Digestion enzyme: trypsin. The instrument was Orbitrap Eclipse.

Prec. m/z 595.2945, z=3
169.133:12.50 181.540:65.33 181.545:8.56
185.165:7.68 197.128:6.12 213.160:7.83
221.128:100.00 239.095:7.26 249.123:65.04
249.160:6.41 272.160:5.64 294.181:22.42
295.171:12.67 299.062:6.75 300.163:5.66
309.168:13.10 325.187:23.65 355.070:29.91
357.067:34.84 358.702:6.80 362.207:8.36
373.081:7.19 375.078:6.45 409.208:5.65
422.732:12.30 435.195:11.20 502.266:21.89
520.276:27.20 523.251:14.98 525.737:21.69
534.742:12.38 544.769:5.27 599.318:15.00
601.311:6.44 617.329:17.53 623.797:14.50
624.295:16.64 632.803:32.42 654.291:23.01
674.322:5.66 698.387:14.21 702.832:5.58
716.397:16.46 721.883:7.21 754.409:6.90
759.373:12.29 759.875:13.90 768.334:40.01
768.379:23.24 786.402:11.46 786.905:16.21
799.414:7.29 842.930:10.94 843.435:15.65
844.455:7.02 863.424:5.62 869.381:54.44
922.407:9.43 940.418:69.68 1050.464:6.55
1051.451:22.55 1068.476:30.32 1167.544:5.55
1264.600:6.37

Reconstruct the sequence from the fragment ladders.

Since the precursor at m/z 595.2945 has charge 3+, its neutral mass is 1782.862 Da.

y ions in order from the C-terminus, measured from water plus a proton (19.018):
y2 294.181: +275.163 = a gap (could be F + K, in either order)
y3 409.208: +115.027 = D
y4 523.251: +114.043 = N
y5 654.291: +131.040 = M
y6 768.334: +114.043 = N
y7 869.381: +101.047 = T
y8 940.418: +71.037 = A
y9 1068.476: +128.058 = Q
y10 1167.544: +99.068 = V
y11 1264.600: +97.056 = P
Final y -> MH+: 519.27 = residues not identified by this step

b fragments, read from the N-terminus, starting with one proton (1.007):
b2 249.123: +248.116 = a gap (could be F + T, in either order)
b3 362.207: +113.084 = L/I
b5 520.276: +158.069 = a gap (could be A + S, or G + T, in either order)
b6 617.329: +97.053 = P
b7 716.397: +99.068 = V
b8 844.455: +128.058 = Q

These steps get as far as (248.116 Da)L(158.069 Da)PVQATNMND(275.163 Da), leaving the gaps open. Mass does not tell L from I, so L stands for either.

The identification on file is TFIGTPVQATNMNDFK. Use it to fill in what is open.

Gap 248.116 -> TF (248.116)
Gap 158.069 -> GT (158.069)
Gap 275.163 -> FK (275.163)
The peptide's calculated mass is 1782.861 Da.

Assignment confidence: firm, 99%
Peak assignments:
* 294.181 = y(2)
* 409.208 = y(3)
* 523.251 = y(4)
* 654.291 = y(5)
* 768.334 = y(6)
* 869.381 = y(7)
* 435.195 = y(7) 2+
* 940.418 = y(8)
* 1068.476 = y(9)
* 534.742 = y(9) 2+
* 1167.544 = y(10)
* 1264.600 = y(11)
* 632.803 = y(11) 2+
* 768.379 = y(14) 2+
* 249.123 = b(2)
* 362.207 = b(3)
* 520.276 = b(5)
* 617.329 = b(6)
* 716.397 = b(7)
* 844.455 = b(8)
* 922.407 = y(8)-H2O
* 1050.464 = y(9)-H2O
* 1051.451 = y(9)-NH3
* 525.737 = y(9)-H2O 2+
* 623.797 = y(11)-H2O 2+
* 624.295 = y(11)-NH3 2+
* 674.322 = y(12)-H2O 2+
* 702.832 = y(13)-H2O 2+
* 759.373 = y(14)-H2O 2+
* 502.266 = b(5)-H2O
* 599.318 = b(6)-H2O
* 698.387 = b(7)-H2O
* 221.128 = a(2)
* 169.133 = PV-CO internal
* 197.128 = PV internal
* 272.160 = IGT internal
* 325.187 = PVQ internal
* 759.875 = y(14)-H2O 2+ isotope